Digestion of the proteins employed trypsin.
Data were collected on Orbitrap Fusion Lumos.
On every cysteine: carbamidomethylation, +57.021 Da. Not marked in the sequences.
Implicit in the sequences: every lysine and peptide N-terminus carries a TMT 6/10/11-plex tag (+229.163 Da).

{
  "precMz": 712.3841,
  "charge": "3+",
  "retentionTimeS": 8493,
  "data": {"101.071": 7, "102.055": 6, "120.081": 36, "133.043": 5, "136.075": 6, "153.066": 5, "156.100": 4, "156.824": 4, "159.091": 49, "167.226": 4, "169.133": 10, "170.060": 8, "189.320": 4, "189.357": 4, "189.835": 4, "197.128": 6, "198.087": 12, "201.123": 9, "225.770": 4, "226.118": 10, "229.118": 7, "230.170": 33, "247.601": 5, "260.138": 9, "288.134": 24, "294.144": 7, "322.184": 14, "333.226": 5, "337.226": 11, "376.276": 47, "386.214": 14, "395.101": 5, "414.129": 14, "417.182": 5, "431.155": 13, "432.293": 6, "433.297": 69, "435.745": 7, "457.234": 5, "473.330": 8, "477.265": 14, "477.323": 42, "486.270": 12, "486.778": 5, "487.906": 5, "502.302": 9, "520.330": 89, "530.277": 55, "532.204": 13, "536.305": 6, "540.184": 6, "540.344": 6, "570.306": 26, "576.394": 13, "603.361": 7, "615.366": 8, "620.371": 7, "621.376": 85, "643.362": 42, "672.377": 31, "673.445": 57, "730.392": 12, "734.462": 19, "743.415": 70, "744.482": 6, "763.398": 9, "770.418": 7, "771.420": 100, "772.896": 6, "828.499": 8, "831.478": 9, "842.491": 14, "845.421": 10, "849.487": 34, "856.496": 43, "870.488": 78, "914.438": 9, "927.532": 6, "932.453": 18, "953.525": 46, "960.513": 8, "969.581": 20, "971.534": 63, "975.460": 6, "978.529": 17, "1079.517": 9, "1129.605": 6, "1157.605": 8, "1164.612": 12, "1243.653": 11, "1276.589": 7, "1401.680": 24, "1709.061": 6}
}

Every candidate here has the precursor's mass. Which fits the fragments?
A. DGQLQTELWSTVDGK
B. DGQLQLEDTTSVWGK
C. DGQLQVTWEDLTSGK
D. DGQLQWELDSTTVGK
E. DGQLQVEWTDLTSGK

C, peptide DGQLQVTWEDLTSGK. Matched b and y ion counts: 5 for A, 5 for B, 15 for C, 7 for D and 11 for E.

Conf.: 99%
Assigned peaks: y1 = 376.276 | y2 = 433.297 | y3 = 520.330 | y4 = 621.376 | y5 = 734.462 | y6 = 849.487 | y7 = 978.529 | y8 = 1164.612 | b3 = 530.277 | b4 = 643.362 | b5 = 771.420 | b6 = 870.488 | b7 = 971.534 | b8 = 1157.605 | b10 = 1401.680 | y4-H2O = 603.361 | y6-H2O = 831.478 | y7-H2O = 960.513 | b7-H2O = 953.525 | a4 = 615.366 | a6 = 842.491 | VT internal = 201.123 | DL internal = 229.118 | TW-CO internal = 260.138 | TW internal = 288.134 | WED internal = 431.155 | TWED internal = 532.204 | Imm-Q = 101.071 | Imm-E = 102.055 | Imm-W = 159.091 | intact tag = 230.170